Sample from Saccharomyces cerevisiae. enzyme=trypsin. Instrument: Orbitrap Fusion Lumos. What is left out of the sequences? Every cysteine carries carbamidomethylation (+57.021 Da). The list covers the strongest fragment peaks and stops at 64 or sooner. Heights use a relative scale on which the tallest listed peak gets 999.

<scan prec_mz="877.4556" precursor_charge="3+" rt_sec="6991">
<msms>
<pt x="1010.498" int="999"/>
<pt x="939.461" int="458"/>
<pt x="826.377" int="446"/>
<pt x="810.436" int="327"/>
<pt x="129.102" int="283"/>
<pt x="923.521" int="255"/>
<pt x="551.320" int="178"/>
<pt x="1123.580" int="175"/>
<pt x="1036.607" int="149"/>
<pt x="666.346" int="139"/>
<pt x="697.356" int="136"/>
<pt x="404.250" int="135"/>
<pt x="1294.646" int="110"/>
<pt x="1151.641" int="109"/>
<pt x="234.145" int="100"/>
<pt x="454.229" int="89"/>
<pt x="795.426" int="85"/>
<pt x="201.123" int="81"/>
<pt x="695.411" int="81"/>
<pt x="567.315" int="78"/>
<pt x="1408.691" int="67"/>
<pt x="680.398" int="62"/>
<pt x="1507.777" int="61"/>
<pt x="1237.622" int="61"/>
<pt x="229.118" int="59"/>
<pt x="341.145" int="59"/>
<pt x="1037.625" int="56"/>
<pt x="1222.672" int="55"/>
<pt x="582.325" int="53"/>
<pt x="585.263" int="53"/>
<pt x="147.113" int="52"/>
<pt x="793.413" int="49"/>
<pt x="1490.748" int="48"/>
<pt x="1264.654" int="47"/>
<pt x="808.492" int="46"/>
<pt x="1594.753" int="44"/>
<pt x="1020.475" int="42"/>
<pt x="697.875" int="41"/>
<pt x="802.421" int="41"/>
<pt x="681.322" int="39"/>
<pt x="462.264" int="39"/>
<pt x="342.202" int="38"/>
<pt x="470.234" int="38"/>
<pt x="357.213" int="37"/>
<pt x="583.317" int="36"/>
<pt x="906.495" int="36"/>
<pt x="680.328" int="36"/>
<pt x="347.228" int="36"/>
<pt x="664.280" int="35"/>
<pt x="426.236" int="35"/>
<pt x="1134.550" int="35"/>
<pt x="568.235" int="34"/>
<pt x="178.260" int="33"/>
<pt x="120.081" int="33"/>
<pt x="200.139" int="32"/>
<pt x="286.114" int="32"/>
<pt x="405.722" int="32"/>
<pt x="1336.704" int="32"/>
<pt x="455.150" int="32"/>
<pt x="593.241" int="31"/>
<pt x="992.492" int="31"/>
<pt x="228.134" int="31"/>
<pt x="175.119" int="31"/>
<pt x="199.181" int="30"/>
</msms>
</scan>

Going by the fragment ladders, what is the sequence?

Precursor: m/z 877.4556; charge: 3+; neutral mass: 2629.345 Da.

The y ions, taken from the C-terminus, build up from water plus a proton (19.018):
y1 147.113: +128.095 = K
y2 234.145: +87.032 = S
y3 347.228: +113.083 = L/I
y4 404.250: +57.022 = G
y5 551.320: +147.070 = F
y6 666.346: +115.026 = D
y7 826.377: +160.031 = C(+57.02)
y8 939.461: +113.084 = L/I
y9 1010.498: +71.037 = A
y10 1123.580: +113.082 = L/I
y11 1237.622: +114.042 = N
y12 1294.646: +57.024 = G
y13 1408.691: +114.045 = N
y? 1594.753: +186.062 = possibly W, or A + D, or E + G
MH+ exceeds the last y ion by 1035.60, corresponding to residues left unassigned

b series, read from the N-terminus, starting from a proton (1.007):
b2 229.118: +228.111 = possibly D + L/I, or E + V, or M + P
b3 357.213: +128.095 = K
b? 697.356: +340.143 = residues left unassigned
b? 810.436: +113.080 = L/I
b? 923.521: +113.085 = L/I
b? 1036.607: +113.086 = L/I
b? 1151.641: +115.034 = D
b? 1222.672: +71.031 = A
b? 1336.704: +114.032 = N
b? 1507.777: +171.073 = possibly G + N

Partial sequence: (228.111 Da)K(340.143 Da)LLLDANGNLALCDFGLSK. Read L as L or I.

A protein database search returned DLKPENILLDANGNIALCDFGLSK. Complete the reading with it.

228.111: DL, 228.111 by calculation
340.143: PEN, 340.138 by calculation
Calculated mass 2629.342 Da; observed 2629.345 Da.

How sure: 99%
Interpreted peaks:
m/z 120.081: immonium F
m/z 129.102: y1-18
m/z 147.113: y1
m/z 200.139: int. NI-28
m/z 201.123: a2
m/z 228.134: int. NI
m/z 229.118: b2
m/z 234.145: y2
m/z 286.114: int. NGN
m/z 341.145: int. PEN
m/z 342.202: int. LLD
m/z 347.228: y3
m/z 357.213: b3
m/z 404.250: y4
m/z 405.722: b7^2+
m/z 454.229: int. PENI
m/z 462.264: b8^2+
m/z 470.234: y8^2+
m/z 551.320: y5
m/z 567.315: b10-18^2+
m/z 666.346: y6
m/z 680.328: b6-17
m/z 680.398: int. PENILL
m/z 697.356: b6
m/z 793.413: b7-17
m/z 802.421: b15-17^2+
m/z 810.436: b7
m/z 826.377: y7
m/z 906.495: b8-17
m/z 923.521: b8
m/z 939.461: y8
m/z 992.492: y9-18
m/z 1010.498: y9
m/z 1036.607: b9
m/z 1123.580: y10
m/z 1151.641: b10
m/z 1222.672: b11
m/z 1237.622: y11
m/z 1294.646: y12
m/z 1336.704: b12
m/z 1408.691: y13
m/z 1490.748: b14-17
m/z 1507.777: b14
m/z 1594.753: y15